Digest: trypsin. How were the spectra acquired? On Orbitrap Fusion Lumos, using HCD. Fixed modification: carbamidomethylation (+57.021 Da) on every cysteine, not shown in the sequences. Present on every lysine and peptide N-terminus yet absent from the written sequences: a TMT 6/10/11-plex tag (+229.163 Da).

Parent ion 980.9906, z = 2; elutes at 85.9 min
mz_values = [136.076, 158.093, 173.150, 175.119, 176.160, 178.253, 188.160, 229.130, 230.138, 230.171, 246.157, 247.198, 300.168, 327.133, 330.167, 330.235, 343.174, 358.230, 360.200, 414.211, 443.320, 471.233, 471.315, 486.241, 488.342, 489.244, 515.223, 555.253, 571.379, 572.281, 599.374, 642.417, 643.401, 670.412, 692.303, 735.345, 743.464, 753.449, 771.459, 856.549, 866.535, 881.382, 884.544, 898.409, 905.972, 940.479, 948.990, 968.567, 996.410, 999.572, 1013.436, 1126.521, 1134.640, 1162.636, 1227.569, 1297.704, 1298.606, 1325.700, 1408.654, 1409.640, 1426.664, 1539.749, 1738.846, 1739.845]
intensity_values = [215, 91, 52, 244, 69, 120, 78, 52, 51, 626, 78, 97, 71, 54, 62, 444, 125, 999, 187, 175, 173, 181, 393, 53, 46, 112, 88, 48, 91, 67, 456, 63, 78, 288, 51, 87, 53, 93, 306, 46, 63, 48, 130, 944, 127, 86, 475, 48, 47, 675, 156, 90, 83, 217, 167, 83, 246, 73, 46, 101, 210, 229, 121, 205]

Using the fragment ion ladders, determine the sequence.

A neutral mass of 1959.967 Da follows from the precursor at m/z 980.9906 with charge 2+.

y series read C-terminus first; origin at water plus a proton (19.018):
y1 175.119: +156.101 = R
y2 246.157: +71.038 = A
y3 360.200: +114.043 = N
y4 489.244: +129.044 = E
Between the last y ion and the whole peptide (MH+): 1471.73 = an open gap

b fragments, read from the N-terminus, starting with one proton (1.007):
b1 358.230: +357.223 = Q with the terminal +229.16
b2 471.315: +113.085 = L/I
b3 599.374: +128.059 = Q
b4 670.412: +71.038 = A
b5 771.459: +101.047 = T
b6 884.544: +113.085 = L/I
b7 999.572: +115.028 = D
b8 1162.636: +163.064 = Y
b9 1325.700: +163.064 = Y

From b 1325.700, y 489.244 and the neutral mass: 147.04 = M(+15.99)

With a calculated mass of 1959.956 Da, QIQATIDYYM(+15.99)ENAR is the matched peptide. The ladders do not distinguish L from I.

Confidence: 99%
Matched peaks:
136.076 imm(Y)
158.093 y1-NH3
175.119 y1
229.130 y2-NH3
230.171 whole tag
246.157 y2
327.133 int(YY)
330.167 int(TID)
330.235 a1
343.174 y3-NH3
358.230 b1
360.200 y3
443.320 a2
471.233 y4-H2O
471.315 b2
489.244 y4
571.379 a3
572.281 y5-CH4SO
599.374 b3
642.417 a4
670.412 b4
735.345 y6-CH4SO
743.464 a5
753.449 b5-H2O
771.459 b5
856.549 a6
866.535 b6-H2O
884.544 b6
898.409 y7-CH4SO
948.990 precursor-CH4SO²⁺
999.572 b7
1013.436 y8-CH4SO
1126.521 y9-CH4SO
1134.640 a8
1162.636 b8
1227.569 y10-CH4SO
1297.704 a9
1298.606 y11-CH4SO
1325.700 b9
1426.664 y12-CH4SO
1539.749 y13-CH4SO